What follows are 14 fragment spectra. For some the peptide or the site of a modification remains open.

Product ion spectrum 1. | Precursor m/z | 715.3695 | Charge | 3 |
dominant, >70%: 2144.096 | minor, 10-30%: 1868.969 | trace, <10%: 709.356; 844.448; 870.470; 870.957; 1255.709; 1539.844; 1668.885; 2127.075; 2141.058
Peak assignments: 844.448 (y7); 1539.844 (y12); 1668.885 (y13); 870.470 (y14++); 1868.969 (y15); 2144.096 (prec)
Sequences that fit:
#1 FQEAEERPK[+86.0368]VLEELGQR (35%)

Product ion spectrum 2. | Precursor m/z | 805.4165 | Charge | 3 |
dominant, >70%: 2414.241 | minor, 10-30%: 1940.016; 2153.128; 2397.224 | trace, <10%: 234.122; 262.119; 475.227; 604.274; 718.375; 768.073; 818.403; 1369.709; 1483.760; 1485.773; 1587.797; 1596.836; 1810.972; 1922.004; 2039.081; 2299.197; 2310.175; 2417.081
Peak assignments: 1369.709 (y12); 1483.760 (y13); 1596.836 (y14); 1810.972 (y15); 1940.016 (y16); 2039.081 (y17); 262.119 (b2); 475.227 (b4); 604.274 (b5); 818.403 (b6); 2153.128 (b18); 1922.004 (y16-H2O); 234.122 (a2); 2414.241 (prec)
Sequences that fit:
#1 NFNVEK[+86.0368]INGEWHTIILASDK (40%)

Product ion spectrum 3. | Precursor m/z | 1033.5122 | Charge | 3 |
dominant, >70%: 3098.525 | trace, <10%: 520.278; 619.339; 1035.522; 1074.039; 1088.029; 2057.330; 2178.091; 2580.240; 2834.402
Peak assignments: 2834.402 (y26); 520.278 (b5); 619.339 (b6); 3098.525 (prec)
Sequences that fit:
#1 TYVGVVDGEK[+86.0368]EGDSPQLMAIMNHVLGPR (30%)

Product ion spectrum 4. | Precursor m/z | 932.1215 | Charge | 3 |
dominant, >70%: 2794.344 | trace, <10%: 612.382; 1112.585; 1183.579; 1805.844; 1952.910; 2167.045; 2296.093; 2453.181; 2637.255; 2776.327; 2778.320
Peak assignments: 612.382 (y5); 1112.585 (y9); 1805.844 (y16); 1952.910 (y17); 2167.045 (y18); 1183.579 (y20++); 2453.181 (y21); 2794.344 (prec)
Sequences that fit:
#1 GVNASAQK[+86.0368]FATDGEGYKPC[+57.0215]DPQVIR (40%)

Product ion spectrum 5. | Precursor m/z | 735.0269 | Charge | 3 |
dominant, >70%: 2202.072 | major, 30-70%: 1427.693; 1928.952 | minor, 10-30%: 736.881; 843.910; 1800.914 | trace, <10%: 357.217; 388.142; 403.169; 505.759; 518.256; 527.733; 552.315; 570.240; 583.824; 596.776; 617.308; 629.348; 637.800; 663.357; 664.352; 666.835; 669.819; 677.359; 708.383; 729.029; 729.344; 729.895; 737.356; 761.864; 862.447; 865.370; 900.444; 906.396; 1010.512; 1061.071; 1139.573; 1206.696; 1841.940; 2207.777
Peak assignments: 552.315 (y4); 1010.512 (y7); 505.759 (y7++); 1139.573 (y8); 843.910 (y13++); 900.444 (y14++); 1928.952 (y15); 403.169 (b3); 663.357 (y5-H2O); 761.864 (y12-NH3++); 729.029 (prec-NH3+++); 2202.072 (prec)
Sequences that fit:
#1 C[+57.0215]LELFSELAEDK[+86.0368]ENYKK via the M+1 peak (35%)

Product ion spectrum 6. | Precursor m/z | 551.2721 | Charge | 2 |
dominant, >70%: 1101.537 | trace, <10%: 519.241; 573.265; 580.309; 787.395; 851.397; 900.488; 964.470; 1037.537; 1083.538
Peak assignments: 851.397 (y6); 964.470 (y7); 580.309 (b4); 573.265 (y5-CH4SO); 787.395 (y6-CH4SO); 1101.537 (prec)
Sequences that fit:
#1 HLK[+86.0368]DEM[+15.9949]AR (40%)

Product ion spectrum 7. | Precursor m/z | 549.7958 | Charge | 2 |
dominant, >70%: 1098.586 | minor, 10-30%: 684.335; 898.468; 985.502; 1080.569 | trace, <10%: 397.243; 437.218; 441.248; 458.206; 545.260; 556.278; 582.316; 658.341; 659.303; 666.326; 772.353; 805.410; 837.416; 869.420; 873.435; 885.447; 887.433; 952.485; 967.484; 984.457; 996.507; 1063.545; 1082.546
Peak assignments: 441.248 (y3); 556.278 (y4); 684.335 (y5); 898.468 (y6); 985.502 (y7); 658.341 (b5); 805.410 (b6); 952.485 (b7); 666.326 (y5-H2O); 967.484 (y7-H2O); 397.243 (b3-H2O); 1098.586 (prec); 545.260 (int. SK[+86.0368]QD)
Sequences that fit:
#1 LSK[+86.0368]QDFFK (90%)
Monoisotopic mass: 1097.5757 Da | Precursor mass error: +1.2 ppm | Bonds covered: 7 of 7 | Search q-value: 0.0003 | Taxon: Mus musculus

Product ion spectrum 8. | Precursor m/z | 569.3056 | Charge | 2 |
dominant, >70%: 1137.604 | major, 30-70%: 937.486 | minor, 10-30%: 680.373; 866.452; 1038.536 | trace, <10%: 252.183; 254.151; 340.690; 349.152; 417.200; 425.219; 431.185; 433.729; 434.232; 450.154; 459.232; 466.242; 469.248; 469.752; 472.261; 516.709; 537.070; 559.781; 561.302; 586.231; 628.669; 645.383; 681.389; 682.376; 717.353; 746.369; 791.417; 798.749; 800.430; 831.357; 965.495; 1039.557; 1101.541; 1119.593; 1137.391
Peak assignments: 466.242 (y3); 680.373 (y4); 340.690 (y4++); 866.452 (y5); 433.729 (y5++); 937.486 (y6); 469.248 (y6++); 1038.536 (y7); 800.430 (b6); 425.219 (y5-NH3++); 254.151 (b3-H2O); 1137.604 (prec)
Sequences that fit:
#1 VTAWK[+86.0368]QYR (90%)
Monoisotopic mass: 1136.5978 Da | Precursor mass error: -1.1 ppm | Bonds covered: 6 of 7 | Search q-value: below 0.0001 | Taxon: Mus musculus

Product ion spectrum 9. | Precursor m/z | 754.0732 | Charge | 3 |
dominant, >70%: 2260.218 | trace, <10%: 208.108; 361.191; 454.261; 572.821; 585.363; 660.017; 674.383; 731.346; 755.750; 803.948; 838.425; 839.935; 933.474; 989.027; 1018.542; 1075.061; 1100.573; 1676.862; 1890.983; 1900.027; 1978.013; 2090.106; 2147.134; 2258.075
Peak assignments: 674.383 (y5); 838.425 (y14++); 989.027 (y16++); 2090.106 (y17); 2147.134 (y18); 585.363 (b5); 2260.218 (prec)
Sequences that fit:
#1 IGISK[+86.0368]SELVAMLEEEELRK (40%)

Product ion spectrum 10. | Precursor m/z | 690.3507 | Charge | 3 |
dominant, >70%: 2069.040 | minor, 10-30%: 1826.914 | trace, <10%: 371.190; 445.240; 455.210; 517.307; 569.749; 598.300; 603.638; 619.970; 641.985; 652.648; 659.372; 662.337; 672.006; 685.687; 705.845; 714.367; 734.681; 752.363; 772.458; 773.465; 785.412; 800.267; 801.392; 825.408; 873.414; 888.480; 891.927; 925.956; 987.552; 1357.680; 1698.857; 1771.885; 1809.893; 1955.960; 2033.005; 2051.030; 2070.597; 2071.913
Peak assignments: 659.372 (y6); 772.458 (y7); 785.412 (y12++); 1698.857 (y13); 1826.914 (y14); 1955.960 (y15); 371.190 (b3); 714.367 (b5); 705.845 (b10++); 1809.893 (y14-NH3); 825.408 (b6-H2O); 2069.040 (prec)
Sequences that fit:
#1 LEQEK[+86.0368]EHWMLEAQLAK (40%)

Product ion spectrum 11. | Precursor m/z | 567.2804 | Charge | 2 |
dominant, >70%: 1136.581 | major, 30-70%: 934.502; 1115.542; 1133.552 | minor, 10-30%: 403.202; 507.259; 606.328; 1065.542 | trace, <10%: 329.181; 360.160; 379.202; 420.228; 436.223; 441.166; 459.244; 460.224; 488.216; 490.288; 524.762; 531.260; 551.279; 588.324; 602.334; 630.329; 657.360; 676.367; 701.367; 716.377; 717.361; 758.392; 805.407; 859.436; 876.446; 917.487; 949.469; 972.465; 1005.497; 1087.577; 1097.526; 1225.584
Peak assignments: 490.288 (y3); 676.367 (y4); 805.407 (y5); 876.446 (y6); 1005.497 (y7); 441.166 (b4-NH3); 1133.552 (prec)
Sequences that fit:
#1 QEAEWKEK[+86.0368] (20%)
#2 QEAEWK[+86.0368]EK (20%)
The doubt is over which residue is modified.

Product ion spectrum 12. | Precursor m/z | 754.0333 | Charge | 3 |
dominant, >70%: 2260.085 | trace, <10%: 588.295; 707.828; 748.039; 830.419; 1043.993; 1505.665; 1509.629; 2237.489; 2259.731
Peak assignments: 588.295 (y4); 830.419 (y6); 748.039 (prec-H2O+++); 2260.085 (prec)
Sequences that fit:
#1 TREEQVDGATEK[+86.0368]LEEFHR (30%)

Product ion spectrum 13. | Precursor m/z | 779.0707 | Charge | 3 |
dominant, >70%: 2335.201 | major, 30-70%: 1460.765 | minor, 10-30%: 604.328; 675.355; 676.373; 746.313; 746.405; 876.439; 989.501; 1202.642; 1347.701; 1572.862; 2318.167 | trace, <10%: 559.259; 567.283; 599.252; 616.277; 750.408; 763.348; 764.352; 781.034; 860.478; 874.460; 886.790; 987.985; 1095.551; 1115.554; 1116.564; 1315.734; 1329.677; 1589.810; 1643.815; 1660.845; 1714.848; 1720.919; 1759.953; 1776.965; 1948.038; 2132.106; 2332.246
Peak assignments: 604.328 (y5); 675.355 (y6); 746.405 (y7); 874.460 (y8); 1202.642 (y10); 1315.734 (y11); 1572.862 (y14); 860.478 (y15++); 1776.965 (y16); 559.259 (b5); 616.277 (b6); 763.348 (b7); 876.439 (b8); 1347.701 (b12); 1589.810 (b14); 1660.845 (b15); 987.985 (b18++); 1759.953 (y16-NH3); 599.252 (b6-NH3); 746.313 (b7-NH3); 1115.554 (b11-H2O); 1329.677 (b12-H2O); 1643.815 (b15-NH3); 1714.848 (b16-NH3); 2335.201 (prec); 1116.564 (b11-H2O isotope)
Sequences that fit:
#1 MAENLGFLGSLK[+86.0368]NQAADQITK (90%)
Monoisotopic mass: 2334.1889 Da | Precursor mass error: +0.6 ppm | Bonds covered: 12 of 20 | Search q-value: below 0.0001 | Taxon: Mus musculus

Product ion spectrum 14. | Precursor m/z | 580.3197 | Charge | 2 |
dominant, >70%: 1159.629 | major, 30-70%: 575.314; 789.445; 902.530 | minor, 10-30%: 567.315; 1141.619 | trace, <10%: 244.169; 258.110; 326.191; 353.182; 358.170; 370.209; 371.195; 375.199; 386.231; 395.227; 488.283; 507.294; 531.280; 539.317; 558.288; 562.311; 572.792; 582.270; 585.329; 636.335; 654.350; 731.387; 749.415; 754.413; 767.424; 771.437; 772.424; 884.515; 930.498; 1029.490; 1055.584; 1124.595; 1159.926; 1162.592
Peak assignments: 375.199 (y3); 488.283 (y4); 575.314 (y5); 789.445 (y6); 395.227 (y6++); 902.530 (y7); 258.110 (b2); 371.195 (b3); 585.329 (b4); 358.170 (y3-NH3); 558.288 (y5-NH3); 771.437 (y6-H2O); 772.424 (y6-NH3); 884.515 (y7-H2O); 353.182 (b3-H2O); 567.315 (b4-H2O); 654.350 (b5-H2O); 767.424 (b6-H2O); 1159.629 (prec)
Sequences that fit:
#1 EQIK[+86.0368]SLNNK (90%)
Monoisotopic mass: 1158.6245 Da | Precursor mass error: +0.3 ppm | Bonds covered: 5 of 8 | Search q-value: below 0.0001 | Taxon: Mus musculus

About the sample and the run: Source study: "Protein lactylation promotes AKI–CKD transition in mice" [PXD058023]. Derived from Mus musculus. Kidney tissue ground in liquid nitrogen and lysed in 8 M urea with deacetylase inhibitors (NAM, TSA). Proteins reduced with DTT, alkylated with iodoacetamide and digested with trypsin. Lactyl-lysine peptides enriched, analysed by LC-MS/MS on a timsTOF Pro. Peptides were generated by digestion with trypsin. The instrument used was timsTOF Pro. These are deconvoluted peaks, so an ion of higher charge, the precursor included, can appear at its 1+ m/z.